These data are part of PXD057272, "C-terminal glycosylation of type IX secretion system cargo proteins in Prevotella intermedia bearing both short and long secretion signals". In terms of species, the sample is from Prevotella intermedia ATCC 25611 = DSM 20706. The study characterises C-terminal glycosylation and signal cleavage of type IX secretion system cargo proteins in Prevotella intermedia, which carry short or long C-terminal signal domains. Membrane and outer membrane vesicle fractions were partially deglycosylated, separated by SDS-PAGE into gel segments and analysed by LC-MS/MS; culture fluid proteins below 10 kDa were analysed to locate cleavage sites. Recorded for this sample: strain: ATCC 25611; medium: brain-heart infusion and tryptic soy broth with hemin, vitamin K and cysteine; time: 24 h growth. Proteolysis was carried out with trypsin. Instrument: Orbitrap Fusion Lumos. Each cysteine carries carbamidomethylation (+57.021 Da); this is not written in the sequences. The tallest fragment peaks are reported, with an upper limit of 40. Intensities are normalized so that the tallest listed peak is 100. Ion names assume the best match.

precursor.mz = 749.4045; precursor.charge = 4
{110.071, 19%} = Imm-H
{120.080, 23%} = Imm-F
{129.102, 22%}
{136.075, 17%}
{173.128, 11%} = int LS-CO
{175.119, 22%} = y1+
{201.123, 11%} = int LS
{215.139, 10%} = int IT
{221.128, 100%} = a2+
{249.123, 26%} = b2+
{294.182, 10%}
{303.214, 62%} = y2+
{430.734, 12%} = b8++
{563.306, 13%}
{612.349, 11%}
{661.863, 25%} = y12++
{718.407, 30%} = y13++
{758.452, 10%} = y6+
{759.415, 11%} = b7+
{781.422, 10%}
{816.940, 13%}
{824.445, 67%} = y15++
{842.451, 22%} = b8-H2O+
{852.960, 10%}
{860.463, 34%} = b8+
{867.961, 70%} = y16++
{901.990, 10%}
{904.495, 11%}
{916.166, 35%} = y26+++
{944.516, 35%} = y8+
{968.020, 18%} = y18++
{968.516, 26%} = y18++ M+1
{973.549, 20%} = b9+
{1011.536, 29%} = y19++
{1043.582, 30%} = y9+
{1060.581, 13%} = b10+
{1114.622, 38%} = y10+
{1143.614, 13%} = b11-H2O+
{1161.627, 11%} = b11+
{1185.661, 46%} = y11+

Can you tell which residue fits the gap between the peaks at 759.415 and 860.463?
A residue mass of 101.048, that of threonine (T), matches the observed gap of 101.048.

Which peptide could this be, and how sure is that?
TFGSRPITLSTVSPDLHAAVGENLLDKR
Confidence: high, 99%

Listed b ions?
b2, b7, b8, b9, b10 and b11.

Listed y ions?
y1, y2, y6, y8, y9, y10, y11, y12, y13, y15, y16, y18, y19 and y26.

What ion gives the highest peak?
The peak at m/z 221.128 belongs to a2+, i.e. the first 2 residues (TF), charge 1+, minus CO.

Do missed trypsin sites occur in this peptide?
1: after K27.